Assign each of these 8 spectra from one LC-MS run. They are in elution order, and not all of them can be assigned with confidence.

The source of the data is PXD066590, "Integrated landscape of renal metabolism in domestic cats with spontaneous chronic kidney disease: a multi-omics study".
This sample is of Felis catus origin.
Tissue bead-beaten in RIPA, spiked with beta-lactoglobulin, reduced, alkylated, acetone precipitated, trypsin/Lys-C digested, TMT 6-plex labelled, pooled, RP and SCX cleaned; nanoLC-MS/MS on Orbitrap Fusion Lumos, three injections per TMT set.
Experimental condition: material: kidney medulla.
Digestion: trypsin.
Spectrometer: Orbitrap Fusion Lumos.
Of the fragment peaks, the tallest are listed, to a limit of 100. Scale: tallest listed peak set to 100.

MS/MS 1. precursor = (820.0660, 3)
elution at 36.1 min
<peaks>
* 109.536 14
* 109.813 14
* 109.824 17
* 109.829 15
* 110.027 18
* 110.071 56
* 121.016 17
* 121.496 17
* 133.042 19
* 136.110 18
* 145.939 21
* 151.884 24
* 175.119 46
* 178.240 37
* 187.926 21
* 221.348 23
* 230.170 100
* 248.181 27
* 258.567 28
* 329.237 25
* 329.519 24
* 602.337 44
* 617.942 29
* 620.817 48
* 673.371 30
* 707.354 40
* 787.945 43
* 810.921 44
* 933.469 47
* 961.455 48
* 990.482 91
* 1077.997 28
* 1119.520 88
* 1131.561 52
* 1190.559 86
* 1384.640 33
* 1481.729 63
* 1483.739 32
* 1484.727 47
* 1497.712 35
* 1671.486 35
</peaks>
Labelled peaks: imm H (110.071) | imm C(cam) (133.042) | y1 (175.119) | cleaved tag (230.170) | b3 (602.337) | b4 (673.371) | y8 (933.469) | b6 (961.455) | y9 (990.482) | y10 (1119.520) | b8 (1131.561) | y11 (1190.559) | y13 (1384.640) | y14 (1497.712)
Candidate peptides: {"K[TMT6plex]EDAC[Carbamidomethyl]QLGHAEGPC[Carbamidomethyl]LGMVTR": 0.55, "[TMT6plex]-KEDAC[Carbamidomethyl]QLGHAEGPC[Carbamidomethyl]LGMVTR": 0.45}
The fragments leave the site open.

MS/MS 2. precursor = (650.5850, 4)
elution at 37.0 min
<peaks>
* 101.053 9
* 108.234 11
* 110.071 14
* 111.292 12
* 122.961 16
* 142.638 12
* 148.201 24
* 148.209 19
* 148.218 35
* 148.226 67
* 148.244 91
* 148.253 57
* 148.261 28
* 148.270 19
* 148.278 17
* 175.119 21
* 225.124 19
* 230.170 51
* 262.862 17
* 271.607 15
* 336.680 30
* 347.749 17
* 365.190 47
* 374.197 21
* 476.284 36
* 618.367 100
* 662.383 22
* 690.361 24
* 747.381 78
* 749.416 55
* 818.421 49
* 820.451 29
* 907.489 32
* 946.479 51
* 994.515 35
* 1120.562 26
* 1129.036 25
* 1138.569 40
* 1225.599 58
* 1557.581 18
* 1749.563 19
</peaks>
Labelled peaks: y1 (175.119) | cleaved tag (230.170) | y4 (476.284) | y6 (662.383) | b6 (690.361) | b7 (747.381) | y7 (749.416) | b8 (818.421) | y8 (820.451) | y9 (907.489) | b9 (946.479) | y10 (994.515) | y12-H2O (1120.562) | y12 (1138.569) | y13 (1225.599)
Candidate peptides: {"[TMT6plex]-ASASGSGAQVGGTISSGSSASSVTVTR selected as M+1": 0.99}
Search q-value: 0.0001

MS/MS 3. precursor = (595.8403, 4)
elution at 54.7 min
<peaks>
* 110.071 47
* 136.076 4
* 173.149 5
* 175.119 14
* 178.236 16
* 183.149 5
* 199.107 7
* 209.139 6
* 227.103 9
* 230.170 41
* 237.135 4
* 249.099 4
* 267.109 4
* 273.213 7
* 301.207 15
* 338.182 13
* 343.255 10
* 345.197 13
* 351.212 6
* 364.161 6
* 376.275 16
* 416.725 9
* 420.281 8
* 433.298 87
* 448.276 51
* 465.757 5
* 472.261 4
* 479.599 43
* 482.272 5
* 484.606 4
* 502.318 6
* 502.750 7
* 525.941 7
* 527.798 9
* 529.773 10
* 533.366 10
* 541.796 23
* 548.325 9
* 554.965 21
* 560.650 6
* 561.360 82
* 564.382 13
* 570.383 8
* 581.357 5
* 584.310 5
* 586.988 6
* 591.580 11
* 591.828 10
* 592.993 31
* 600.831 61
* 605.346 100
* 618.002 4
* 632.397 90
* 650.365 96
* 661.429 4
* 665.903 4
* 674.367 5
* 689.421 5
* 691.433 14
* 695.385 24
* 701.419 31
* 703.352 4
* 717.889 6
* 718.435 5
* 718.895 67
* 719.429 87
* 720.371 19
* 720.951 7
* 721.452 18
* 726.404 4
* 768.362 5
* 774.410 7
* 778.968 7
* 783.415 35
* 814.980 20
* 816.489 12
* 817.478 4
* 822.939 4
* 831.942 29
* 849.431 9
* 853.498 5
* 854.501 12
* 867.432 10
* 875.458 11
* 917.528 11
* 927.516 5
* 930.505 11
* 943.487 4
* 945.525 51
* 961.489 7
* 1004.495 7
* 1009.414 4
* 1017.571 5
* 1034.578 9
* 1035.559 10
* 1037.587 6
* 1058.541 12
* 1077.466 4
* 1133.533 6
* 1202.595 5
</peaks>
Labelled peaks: imm H (110.071) | internal PE-CO (199.107) | internal HV-CO (209.139) | internal PE (227.103) | cleaved tag (230.170) | internal HV (237.135) | internal EH-H2O (249.099) | internal EH (267.109) | a1 (273.213) | b1 (301.207) | internal PEH (364.161) | y1 (376.275) | a2 (420.281) | y2 (433.298) | b2 (448.276) | b11³⁺ (484.606) | a3 (533.366) | b8²⁺ (541.796) | y3 (548.325) | b3 (561.360) | precursor-NH3⁴⁺ (591.580) | y9-NH3²⁺ (591.828) | y4 (605.346) | b4 (632.397) | a5 (691.433) | b5-H2O (701.419) | b11-NH3²⁺ (717.889) | b5 (719.429) | b11²⁺ (726.404) | y12-NH3²⁺ (774.410) | b6 (816.489) | y13-NH3²⁺ (822.939) | a7 (917.528) | b7-H2O (927.516) | b7 (945.525)
Candidate peptides: {"[TMT6plex]-AFLASPEHVNRPINGN[Deamidated]GK[TMT6plex]": 0.85}

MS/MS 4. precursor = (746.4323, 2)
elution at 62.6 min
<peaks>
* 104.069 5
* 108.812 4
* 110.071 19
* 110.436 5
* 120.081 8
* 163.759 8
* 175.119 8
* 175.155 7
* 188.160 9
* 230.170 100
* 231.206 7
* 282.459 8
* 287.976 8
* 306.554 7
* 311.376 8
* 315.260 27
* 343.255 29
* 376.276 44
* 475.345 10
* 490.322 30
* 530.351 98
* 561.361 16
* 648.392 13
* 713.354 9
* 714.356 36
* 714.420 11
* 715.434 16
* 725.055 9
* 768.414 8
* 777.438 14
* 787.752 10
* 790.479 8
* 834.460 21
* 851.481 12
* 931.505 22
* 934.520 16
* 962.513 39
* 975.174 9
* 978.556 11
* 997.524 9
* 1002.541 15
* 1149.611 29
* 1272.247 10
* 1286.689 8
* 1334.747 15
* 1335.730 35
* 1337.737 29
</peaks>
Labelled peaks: imm F (120.081) | cleaved tag (230.170) | a1 (315.260) | b1 (343.255) | y1 (376.276) | b2 (490.322) | y3 (530.351) | b3 (561.361) | b4 (648.392) | y5 (715.434) | b5 (777.438) | b6 (834.460) | y7 (931.505) | a7 (934.520) | b7 (962.513) | y8 (1002.541) | y9 (1149.611)
Candidate peptides: {"[TMT6plex]-LFASEGQPGK[TMT6plex]": 0.99}
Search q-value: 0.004

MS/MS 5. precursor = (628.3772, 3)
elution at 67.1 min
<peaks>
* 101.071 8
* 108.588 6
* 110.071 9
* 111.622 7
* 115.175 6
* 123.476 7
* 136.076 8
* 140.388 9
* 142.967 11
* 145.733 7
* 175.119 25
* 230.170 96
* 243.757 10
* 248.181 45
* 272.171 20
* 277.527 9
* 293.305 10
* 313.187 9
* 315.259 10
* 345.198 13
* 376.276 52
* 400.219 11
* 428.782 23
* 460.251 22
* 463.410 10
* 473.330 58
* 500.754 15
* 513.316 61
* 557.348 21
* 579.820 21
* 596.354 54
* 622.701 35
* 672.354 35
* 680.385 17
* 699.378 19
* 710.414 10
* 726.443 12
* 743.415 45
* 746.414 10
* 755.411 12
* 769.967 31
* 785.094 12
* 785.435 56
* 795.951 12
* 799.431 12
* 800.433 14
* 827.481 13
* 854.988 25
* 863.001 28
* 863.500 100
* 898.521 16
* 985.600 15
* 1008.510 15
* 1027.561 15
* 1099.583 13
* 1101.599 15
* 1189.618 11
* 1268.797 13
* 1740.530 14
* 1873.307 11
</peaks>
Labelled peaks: cleaved tag (230.170) | b1 (345.198) | y1 (376.276) | y5²⁺ (428.782) | y2 (473.330) | precursor-NH3³⁺ (622.701) | b5 (672.354) | y4-NH3 (726.443) | y12²⁺ (769.967) | b6 (785.435) | b7 (898.521) | y6 (985.600) | b8 (1027.561) | y9 (1268.797)
Candidate peptides: {"[TMT6plex]-DGNVGLIQ[Deamidated]LNRPK[TMT6plex]": 0.99}
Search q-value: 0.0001

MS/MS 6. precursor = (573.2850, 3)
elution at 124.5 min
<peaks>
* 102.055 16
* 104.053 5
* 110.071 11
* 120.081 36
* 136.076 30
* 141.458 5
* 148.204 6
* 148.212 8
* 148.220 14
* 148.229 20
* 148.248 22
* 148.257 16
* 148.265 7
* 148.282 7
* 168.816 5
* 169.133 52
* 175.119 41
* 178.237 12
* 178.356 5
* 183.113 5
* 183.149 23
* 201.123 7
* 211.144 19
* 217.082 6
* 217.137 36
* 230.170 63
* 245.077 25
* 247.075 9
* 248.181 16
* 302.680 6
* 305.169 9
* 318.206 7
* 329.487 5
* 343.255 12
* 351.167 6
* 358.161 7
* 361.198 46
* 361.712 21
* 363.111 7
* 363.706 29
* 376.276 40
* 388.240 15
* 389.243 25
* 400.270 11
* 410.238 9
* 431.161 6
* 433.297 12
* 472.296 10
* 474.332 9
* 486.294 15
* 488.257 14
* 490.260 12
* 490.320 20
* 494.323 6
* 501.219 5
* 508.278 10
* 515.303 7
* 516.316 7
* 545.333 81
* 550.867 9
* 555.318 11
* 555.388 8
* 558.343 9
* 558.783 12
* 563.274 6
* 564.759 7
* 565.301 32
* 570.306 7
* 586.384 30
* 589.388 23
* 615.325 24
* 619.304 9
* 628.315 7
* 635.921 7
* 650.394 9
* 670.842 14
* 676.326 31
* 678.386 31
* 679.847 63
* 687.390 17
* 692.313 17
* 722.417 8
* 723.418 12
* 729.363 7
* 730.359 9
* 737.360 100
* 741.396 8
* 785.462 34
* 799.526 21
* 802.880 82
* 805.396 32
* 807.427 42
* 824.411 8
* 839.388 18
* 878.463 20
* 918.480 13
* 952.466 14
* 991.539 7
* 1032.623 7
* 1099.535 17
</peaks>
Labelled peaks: imm E (102.055) | imm M (104.053) | imm F (120.081) | imm Y (136.076) | y1 (175.119) | cleaved tag (230.170) | y4 (490.260) | b2 (508.278) | b3 (565.301) | y5 (619.304) | a4 (650.394) | y6 (676.326) | b4 (678.386) | b5 (807.427) | y7 (839.388) | b6 (878.463)
Candidate peptides: {"[TMT6plex]-FMGIEAYGESIDR selected as M+1": 0.90}
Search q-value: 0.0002

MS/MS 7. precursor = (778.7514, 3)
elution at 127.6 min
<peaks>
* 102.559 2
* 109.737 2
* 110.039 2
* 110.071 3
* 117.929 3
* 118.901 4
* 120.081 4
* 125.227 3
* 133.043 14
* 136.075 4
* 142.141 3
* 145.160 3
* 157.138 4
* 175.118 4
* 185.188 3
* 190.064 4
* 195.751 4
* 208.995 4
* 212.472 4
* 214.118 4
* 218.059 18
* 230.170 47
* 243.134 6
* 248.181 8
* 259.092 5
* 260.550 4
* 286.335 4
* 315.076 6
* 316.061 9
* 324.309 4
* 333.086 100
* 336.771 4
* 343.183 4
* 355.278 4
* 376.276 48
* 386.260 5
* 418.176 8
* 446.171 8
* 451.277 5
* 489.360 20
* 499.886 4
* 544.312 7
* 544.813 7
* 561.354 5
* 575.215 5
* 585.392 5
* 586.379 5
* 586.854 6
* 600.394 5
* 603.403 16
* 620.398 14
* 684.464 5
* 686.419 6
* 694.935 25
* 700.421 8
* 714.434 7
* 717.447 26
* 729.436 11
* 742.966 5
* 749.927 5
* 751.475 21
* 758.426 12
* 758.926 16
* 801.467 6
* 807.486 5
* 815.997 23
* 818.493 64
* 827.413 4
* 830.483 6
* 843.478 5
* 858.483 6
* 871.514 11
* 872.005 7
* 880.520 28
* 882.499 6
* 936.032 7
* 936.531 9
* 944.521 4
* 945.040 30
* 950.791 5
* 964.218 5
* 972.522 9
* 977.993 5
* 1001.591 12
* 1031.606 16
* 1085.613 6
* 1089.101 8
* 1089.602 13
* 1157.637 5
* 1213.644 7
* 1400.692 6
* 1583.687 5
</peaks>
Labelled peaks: a1 (133.043) | a2 (190.064) | internal NV (214.118) | b2 (218.059) | cleaved tag (230.170) | internal LE (243.134) | internal EE (259.092) | b3-H2O (315.076) | b3 (333.086) | y1 (376.276) | a4 (418.176) | b4 (446.171) | y2 (489.360) | b5 (575.215) | y3-H2O (585.392) | y3-NH3 (586.379) | internal ELK[TMT6plex] (600.394) | y3 (603.403) | internal LK[TMT6plex]NV (684.464) | y8-NH3²⁺ (686.419) | y8²⁺ (694.935) | y4-NH3 (700.421) | internal ELK[TMT6plex]N (714.434) | y4 (717.447) | internal EELK[TMT6plex] (729.436) | y9-NH3²⁺ (742.966) | y9²⁺ (751.475) | y5-NH3 (801.467) | y10-NH3²⁺ (807.486) | y10²⁺ (815.997) | y5 (818.493) | y11-H2O²⁺ (871.514) | y11-NH3²⁺ (872.005) | y11²⁺ (880.520) | y12-H2O²⁺ (936.032) | y12-NH3²⁺ (936.531) | y12²⁺ (945.040) | y13²⁺ (1001.591) | y7 (1031.606)
Candidate peptides: {"C[Carbamidomethyl]GDLEEELK[TMT6plex]NVTNNLK[TMT6plex]": 0.99}
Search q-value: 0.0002

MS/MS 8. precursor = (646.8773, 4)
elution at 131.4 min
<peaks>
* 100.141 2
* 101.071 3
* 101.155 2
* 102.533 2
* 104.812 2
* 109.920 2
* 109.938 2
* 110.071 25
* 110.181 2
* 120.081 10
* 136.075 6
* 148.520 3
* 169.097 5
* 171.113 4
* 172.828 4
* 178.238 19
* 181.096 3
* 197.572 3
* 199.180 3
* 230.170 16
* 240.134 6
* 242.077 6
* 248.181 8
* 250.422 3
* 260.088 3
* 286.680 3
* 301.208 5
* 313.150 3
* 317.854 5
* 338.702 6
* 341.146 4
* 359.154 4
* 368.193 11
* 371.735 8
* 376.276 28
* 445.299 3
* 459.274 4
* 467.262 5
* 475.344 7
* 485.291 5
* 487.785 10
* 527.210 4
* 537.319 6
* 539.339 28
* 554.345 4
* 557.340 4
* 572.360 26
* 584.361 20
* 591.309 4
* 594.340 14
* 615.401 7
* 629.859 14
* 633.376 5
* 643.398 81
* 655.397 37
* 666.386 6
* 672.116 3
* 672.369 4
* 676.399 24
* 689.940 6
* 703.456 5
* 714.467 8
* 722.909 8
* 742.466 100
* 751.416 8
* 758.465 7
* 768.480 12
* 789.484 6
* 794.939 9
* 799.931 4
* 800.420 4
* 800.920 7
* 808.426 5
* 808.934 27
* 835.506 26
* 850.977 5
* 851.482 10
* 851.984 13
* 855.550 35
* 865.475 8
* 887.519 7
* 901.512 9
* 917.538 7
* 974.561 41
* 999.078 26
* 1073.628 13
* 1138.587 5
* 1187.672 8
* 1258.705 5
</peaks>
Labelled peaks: imm H (110.071) | imm Y (136.075) | internal AV (171.113) | cleaved tag (230.170) | internal N[Deamidated]GS-H2O (242.077) | internal N[Deamidated]GS (260.088) | y3²⁺ (338.702) | internal N[Deamidated]GSV (359.154) | y1 (376.276) | y6²⁺ (459.274) | y7²⁺ (487.785) | y8²⁺ (537.319) | y2 (539.339) | b4-H2O (554.345) | b4 (572.360) | y9²⁺ (594.340) | a5 (615.401) | y10²⁺ (629.859) | b5 (643.398) | y3 (676.399) | a6 (714.467) | y12²⁺ (722.909) | b6 (742.466) | y13²⁺ (751.416) | y4 (789.484) | y14-H2O²⁺ (799.931) | y14-NH3²⁺ (800.420) | y14-NH3²⁺ isotope (800.920) | y14²⁺ (808.934) | b7 (855.550) | y15²⁺ (865.475) | y6 (917.538) | y7 (974.561) | y8 (1073.628) | y9 (1187.672) | y10 (1258.705)
Candidate peptides: {"[TMT6plex]-GITAAVIIN[Deamidated]GSVANVGGALHYK[TMT6plex]": 0.90}